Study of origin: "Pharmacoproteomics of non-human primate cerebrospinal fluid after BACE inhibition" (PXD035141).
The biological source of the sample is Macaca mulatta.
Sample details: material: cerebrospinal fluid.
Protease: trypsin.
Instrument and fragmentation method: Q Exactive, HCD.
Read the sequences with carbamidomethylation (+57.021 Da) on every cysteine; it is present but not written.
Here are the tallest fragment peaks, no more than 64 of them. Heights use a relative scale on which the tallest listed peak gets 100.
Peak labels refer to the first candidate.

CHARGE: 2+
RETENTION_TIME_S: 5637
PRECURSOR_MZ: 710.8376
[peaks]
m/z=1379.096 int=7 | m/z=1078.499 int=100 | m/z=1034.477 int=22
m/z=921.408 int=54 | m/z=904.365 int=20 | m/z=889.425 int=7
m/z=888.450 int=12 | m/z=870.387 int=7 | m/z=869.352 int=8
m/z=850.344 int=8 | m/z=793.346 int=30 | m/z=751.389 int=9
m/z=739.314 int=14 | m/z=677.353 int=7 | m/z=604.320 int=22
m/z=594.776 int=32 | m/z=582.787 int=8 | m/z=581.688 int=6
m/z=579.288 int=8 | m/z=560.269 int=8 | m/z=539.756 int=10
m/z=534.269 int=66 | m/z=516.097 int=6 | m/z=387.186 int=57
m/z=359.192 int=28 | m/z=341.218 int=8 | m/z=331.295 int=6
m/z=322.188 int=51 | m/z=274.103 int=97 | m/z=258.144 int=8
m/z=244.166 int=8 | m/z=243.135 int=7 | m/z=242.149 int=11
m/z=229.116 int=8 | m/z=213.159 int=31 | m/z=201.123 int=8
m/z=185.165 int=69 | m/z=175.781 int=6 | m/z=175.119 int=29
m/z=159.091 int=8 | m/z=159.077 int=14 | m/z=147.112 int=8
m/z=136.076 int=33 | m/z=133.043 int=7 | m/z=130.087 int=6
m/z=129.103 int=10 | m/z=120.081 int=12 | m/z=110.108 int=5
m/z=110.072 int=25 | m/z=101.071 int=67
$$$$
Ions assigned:
| m/z | ion |
|---|---|
| 175.119 | y1 +R |
| 322.188 | y2 +F |
| 534.269 | y4 +PD |
| 793.346 | y7 +SGD |
| 921.408 | y8 +Q |
| 159.077 | b2 +SA |
| 274.103 | b3 +D |
| 387.186 | b4 +L |
| 870.387 | b9-NH3 |
| 359.192 | a4 |
| 201.123 | int DL-CO |
| 229.116 | int DL |
| 242.149 | int IQ |
| 101.071 | Q immonium |
| 120.081 | F immonium |
Proposed peptides:
1) SADLIQSGDPDFR	confident
Modifications: none; Chemical formula: C60H93N17O23; Mass error: -1.7 ppm; Matched intensity: 49%; Bonds covered: 8 of 12; Order not fixed by the main ion series: S1-A2, S7-D9, P10-D11